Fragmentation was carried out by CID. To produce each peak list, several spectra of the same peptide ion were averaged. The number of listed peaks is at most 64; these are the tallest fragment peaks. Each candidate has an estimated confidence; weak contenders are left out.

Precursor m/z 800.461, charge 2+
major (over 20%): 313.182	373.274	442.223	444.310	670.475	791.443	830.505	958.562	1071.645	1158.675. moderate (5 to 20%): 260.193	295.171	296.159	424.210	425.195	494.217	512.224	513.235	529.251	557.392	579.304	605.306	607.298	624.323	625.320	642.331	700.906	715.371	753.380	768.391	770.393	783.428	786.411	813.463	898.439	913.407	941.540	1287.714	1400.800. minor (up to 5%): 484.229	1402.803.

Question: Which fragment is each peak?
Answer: 260.19: y2 +IK, 373.27: y3 +I, 444.31: y4 +A, 557.39: y5 +L, 670.48: y6 +L, 830.51: y7 +C[+57.0215], 958.56: y8 +Q, 1071.65: y9 +L, 1158.68: y10 +S, 1287.71: y11 +E, 1400.80: y12 +L, 700.91: y12++, 313.18: b3 +QAL, 442.22: b4 +E, 529.25: b5 +S, 642.33: b6 +L, 770.39: b7 +Q, 941.54: y8-NH3, 295.17: b3-H2O, 296.16: b3-NH3, 424.21: b4-H2O, 425.20: b4-NH3, 512.22: b5-NH3, 624.32: b6-H2O, 791.44: precursor-H2O++, 513.24: b5-NH3 M+1

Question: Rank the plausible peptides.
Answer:
#1 QALESLQC[+57.0215]LLAIIK: 0.99

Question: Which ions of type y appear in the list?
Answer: y2, y3, y4, y5, y6, y7, y8, y9, y10, y11 and y12.

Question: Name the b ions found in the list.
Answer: b3, b4, b5, b6 and b7.

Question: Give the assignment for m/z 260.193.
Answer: The ion y2 gives the peak at m/z 260.193; it corresponds to the last 2 residues (IK), charge 1+.